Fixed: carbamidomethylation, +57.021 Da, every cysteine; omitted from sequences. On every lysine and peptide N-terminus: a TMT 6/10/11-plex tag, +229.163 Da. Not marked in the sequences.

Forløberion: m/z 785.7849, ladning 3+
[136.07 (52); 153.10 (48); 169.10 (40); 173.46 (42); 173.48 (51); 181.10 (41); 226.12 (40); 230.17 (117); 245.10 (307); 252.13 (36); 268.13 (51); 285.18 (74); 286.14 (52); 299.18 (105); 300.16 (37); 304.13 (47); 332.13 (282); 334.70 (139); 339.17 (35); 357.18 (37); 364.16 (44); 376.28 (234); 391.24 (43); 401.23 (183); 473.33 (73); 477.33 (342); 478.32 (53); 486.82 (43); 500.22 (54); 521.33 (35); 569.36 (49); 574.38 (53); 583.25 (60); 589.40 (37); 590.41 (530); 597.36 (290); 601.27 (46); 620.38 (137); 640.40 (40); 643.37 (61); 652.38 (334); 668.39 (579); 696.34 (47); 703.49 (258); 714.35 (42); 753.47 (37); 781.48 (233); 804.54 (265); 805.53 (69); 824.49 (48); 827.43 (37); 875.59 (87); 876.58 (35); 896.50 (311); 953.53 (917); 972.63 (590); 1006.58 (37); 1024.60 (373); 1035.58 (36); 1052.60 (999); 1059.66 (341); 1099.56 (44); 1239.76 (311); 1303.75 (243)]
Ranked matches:
  GNPVAIDGVPM[Oxidation]SPATILTK [99%]
Elemental formula: C99[13C]8H181N23[15N]2O31S
Share of listed intensity explained: 85%
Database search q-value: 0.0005
From protein: argininosuccinate synthase (CHLRE_09g416050v5, A8J506)
Residues: 265-283
Taxon: Chlamydomonas reinhardtii
Precursor neutral mass: 2354.333 Da
Stretches of unproven order: G1-N2, P3-V4, P10-M11
Explained peaks:
- 376.28: y1+ +K
- 477.33: y2+ +T
- 590.41: y3+ +L
- 703.49: y4+ +I
- 804.54: y5+ +T
- 875.59: y6+ +A
- 972.63: y7+ +P
- 486.82: y7++
- 1059.66: y8+ +S
- 1303.75: y10+ +PM[Oxidation]
- 652.38: y10++
- 401.23: b2+ +GN
- 597.36: b4+ +PV
- 668.39: b5+ +A
- 781.48: b6+ +I
- 896.50: b7+ +D
- 953.53: b8+ +G
- 1052.60: b9+ +V
- 521.33: y8-H2O++
- 1239.76: y10-CH4SO+
- 620.38: y10-CH4SO++
- 643.37: y10-H2O++
- 569.36: a4+
- 640.40: a5+
- 1024.60: a9+
- 169.10: internal-PA
- 245.10: internal-PM[Oxidation]
- 286.14: internal-IDG
- 300.16: internal-AID
- 332.13: internal-PM[Oxidation]S
- 357.18: internal-AIDG
- 500.22: internal-PM[Oxidation]SPA
- 601.27: internal-PM[Oxidation]SPAT
- 230.17: tag ion

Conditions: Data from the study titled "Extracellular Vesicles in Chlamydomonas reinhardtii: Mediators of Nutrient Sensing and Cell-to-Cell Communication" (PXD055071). Sample from Chlamydomonas reinhardtii. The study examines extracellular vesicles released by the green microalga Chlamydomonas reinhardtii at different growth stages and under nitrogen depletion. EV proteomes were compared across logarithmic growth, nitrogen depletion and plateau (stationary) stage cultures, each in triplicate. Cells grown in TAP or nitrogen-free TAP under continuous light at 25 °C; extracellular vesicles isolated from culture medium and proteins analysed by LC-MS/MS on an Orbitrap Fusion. Sample conditions: material: extracellular vesicles from culture medium. The enzyme used for digestion was trypsin. Tandem mass spectra were obtained on Orbitrap Fusion by means of HCD fragmentation.